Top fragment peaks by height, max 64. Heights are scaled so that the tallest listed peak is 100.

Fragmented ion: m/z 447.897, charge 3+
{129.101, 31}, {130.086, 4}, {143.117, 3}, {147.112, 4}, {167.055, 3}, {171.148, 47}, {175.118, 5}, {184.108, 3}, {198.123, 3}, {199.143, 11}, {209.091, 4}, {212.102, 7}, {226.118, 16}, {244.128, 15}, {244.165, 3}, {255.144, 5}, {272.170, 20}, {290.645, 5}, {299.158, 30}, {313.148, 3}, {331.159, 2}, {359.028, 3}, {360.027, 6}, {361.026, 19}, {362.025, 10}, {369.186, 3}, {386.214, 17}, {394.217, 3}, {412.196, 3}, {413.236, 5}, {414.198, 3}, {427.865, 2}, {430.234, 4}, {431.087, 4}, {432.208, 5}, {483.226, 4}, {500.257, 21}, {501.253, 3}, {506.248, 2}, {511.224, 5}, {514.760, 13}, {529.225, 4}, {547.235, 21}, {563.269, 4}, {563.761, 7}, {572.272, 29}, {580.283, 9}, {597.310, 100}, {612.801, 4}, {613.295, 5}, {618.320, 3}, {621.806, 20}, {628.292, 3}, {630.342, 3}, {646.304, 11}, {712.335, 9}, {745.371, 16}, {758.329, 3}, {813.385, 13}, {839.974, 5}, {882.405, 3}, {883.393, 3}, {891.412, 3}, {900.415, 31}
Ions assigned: y1 at 175.118 | y2 at 272.170 | y3 at 386.214 | y4 at 500.257 | y5 at 597.310 | y5++ at 299.158 | y6 at 712.335 | y7 at 813.385 | y8 at 900.415 | y9++ at 514.760 | y10++ at 572.272 | y11++ at 621.806 | b2 at 199.143 | b6 at 630.342 | b7 at 745.371 | y2-NH3 at 255.144 | y3-NH3 at 369.186 | y4-NH3 at 483.226 | y5-NH3 at 580.283 | y5-NH3++ at 290.645 | y8-H2O at 882.405 | y8-NH3 at 883.393 | y9-NH3++ at 506.248 | y10-H2O++ at 563.269 | y10-NH3++ at 563.761 | y11-H2O++ at 612.801 | y11-NH3++ at 613.295 | a2 at 171.148 | PN-CO internal at 184.108 | PN internal at 212.102 | DK internal at 244.128 | DKS-H2O internal at 313.148 | DKS internal at 331.159 | DKST internal at 432.208
Match: VVDKSTDPNNPR (prob. 99%)
Molecular formula: C55H92N18O21 | Calculated monoisotopic mass: 1340.6684 Da | Share of listed intensity explained: 71% | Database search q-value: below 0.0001 | From protein: DNA-directed RNA polymerase subunit beta (rpoB, A0ABV2FYX1) | Residues: 574-585 | Measured neutral mass: 1340.669 Da | Order not shown by the fragments: none

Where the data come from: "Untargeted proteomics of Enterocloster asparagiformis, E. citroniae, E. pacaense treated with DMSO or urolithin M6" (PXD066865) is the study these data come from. Sample conditions: material: cell lysate; treatment: vehicle (DMSO); time: 4 h. Proteins were proteolysed with trypsin. For these measurements the instrument was Orbitrap Fusion.